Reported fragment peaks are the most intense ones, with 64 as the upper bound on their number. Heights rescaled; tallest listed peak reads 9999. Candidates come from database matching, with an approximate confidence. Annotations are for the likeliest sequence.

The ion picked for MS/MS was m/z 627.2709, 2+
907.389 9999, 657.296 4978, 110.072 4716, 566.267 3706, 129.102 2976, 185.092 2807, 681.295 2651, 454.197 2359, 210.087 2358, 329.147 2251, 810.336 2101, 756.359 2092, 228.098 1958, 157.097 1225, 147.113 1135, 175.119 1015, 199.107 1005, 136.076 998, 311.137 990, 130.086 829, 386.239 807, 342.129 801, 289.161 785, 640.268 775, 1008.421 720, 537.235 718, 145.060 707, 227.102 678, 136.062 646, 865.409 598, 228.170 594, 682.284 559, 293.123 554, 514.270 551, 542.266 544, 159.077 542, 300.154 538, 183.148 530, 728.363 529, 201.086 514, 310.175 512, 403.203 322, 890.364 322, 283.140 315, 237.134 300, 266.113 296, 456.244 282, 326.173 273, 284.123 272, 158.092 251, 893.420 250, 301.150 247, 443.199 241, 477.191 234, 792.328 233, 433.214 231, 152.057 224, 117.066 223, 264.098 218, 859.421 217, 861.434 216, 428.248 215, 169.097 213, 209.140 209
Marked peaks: 117.066 a2, 136.076 imm. Y, 145.060 b2, 158.092 y1-NH3, 175.119 y1, 199.107 int. TP, 227.102 int. PE, 228.098 b3-H2O, 289.161 y3, 300.154 int. TTP, 329.147 b4-H2O, 342.129 int. PED, 403.203 y4, 454.197 y8(2+), 566.267 y5, 681.295 y6, 792.328 y7-H2O, 810.336 y7, 890.364 y8-NH3, 907.389 y8
Match: GSTTPEDYNGGR, confident, 99%
Modified residues: none; Calculated monoisotopic mass: 1252.5320 Da; Error: -3.8 ppm; Bond coverage: 8 of 11; Species: Neurospora crassa; Observed mass: 1252.527 Da; Order not fixed by the main ion series: G1-S2

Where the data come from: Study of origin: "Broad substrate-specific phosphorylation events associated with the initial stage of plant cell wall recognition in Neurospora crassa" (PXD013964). Source species: Neurospora crassa. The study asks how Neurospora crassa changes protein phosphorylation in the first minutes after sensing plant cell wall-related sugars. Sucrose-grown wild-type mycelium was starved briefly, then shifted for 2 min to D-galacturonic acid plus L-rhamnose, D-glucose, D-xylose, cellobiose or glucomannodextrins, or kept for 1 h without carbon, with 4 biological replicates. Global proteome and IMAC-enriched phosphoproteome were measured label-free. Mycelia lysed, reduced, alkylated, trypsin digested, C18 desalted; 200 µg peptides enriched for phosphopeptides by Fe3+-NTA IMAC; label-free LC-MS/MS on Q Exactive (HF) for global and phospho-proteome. Enzyme used for proteolysis: trypsin.